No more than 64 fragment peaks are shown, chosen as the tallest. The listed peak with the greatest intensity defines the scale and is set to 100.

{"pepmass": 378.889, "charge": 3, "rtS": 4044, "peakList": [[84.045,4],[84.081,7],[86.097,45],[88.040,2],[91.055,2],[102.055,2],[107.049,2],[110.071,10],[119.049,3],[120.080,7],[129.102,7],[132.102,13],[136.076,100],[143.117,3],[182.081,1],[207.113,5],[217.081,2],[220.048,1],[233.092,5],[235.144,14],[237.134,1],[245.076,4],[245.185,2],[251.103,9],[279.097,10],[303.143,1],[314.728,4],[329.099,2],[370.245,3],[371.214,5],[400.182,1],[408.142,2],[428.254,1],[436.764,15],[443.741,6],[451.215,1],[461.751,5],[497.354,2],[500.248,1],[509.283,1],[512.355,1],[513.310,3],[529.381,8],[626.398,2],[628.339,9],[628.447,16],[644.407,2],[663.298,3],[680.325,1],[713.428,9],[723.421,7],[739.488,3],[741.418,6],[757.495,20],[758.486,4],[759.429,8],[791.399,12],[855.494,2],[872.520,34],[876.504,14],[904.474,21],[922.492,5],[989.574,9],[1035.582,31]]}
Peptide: VYDEVRKLI (high)
PTMs: none
Share of listed intensity explained: 66%
Backbone bonds with an ion: 7 of 8
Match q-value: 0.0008
Protein match: Sodium/potassium-transporting ATPase subunit alpha-1 (ATP1A1, P05023)
Species: Homo sapiens
Precursor neutral mass: 1133.645 Da
Order not fixed by the main ion series: R6-K7
Labelled peaks: {"imm Y": 136.076, "imm L/I": 86.097, "y(7)": 872.520, "y(8)": 1035.582, "y(6)": 757.495, "y(5)": 628.447, "y(7)^2": 436.764, "a(2)": 235.144, "y(1)": 132.102, "int(YD)": 279.097, "int(YD-CO)": 251.103, "y(4)": 529.381, "imm K-NH3": 84.081, "imm E-H2O": 84.045, "y(5)^2": 314.728, "int(DE)": 245.076, "y(6)-H2O^2": 370.245, "int(EVRK)": 513.310, "y(6)-H2O": 739.488, "int(DE-CO)": 217.081, "imm E": 102.055, "y(2)": 245.185, "int(YDE)": 408.142, "y(7)-NH3": 855.494, "int(VRKL)": 497.354, "imm D": 88.040, "y(7)-NH3^2": 428.254, "y(8)-H2O^2": 509.283, "int(DEVR)": 500.248, "y(4)-NH3": 512.355}

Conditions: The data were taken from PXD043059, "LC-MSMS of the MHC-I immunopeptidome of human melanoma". Material from Homo sapiens was analysed. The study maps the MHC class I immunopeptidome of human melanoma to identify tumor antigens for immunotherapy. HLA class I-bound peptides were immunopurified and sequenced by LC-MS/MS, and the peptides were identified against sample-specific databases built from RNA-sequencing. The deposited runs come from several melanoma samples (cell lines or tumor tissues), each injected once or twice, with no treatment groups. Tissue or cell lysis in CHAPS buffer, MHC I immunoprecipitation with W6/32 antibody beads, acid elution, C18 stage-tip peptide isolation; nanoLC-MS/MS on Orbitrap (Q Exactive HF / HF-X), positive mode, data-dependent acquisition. The sample: extract: MHC class I immunoprecipitated peptides. The peptides were not produced by a protease digestion step.